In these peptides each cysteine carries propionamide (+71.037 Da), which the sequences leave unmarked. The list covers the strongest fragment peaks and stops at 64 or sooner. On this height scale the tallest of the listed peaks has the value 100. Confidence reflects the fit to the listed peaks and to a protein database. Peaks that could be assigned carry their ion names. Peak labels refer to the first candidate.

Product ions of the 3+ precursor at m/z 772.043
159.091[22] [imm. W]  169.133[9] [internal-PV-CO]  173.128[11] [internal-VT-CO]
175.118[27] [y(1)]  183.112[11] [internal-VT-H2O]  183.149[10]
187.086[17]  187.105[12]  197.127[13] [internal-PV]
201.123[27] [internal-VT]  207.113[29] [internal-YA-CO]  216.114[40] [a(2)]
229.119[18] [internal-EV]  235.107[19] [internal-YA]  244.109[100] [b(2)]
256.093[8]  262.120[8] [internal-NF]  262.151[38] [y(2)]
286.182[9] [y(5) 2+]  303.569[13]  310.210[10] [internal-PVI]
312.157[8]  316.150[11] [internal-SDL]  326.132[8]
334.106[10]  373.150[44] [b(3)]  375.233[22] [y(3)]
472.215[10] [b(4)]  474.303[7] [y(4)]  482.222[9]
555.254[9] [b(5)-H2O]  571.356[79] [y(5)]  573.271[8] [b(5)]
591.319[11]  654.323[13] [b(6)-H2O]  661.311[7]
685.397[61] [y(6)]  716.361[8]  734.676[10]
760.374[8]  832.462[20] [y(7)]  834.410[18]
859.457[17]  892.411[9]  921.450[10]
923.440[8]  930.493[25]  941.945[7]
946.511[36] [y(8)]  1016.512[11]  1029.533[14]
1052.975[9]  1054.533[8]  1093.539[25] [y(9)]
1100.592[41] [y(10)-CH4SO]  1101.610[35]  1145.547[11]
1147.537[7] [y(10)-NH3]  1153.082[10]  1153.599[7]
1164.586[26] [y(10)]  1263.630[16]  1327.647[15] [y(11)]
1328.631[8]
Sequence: GWEVTVSDLYAM(+15.99)NFNPVISR, 99%
Mods: oxidation on M12 | Elemental formula: C104H156N26O32S | Matched intensity: 70% | Bonds covered: 15 of 19 | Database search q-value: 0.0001 | Measured neutral mass: 2313.107 Da

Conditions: Sample organism: Bos taurus. The digesting enzyme was trypsin. Analysis was carried out on Q Exactive HF.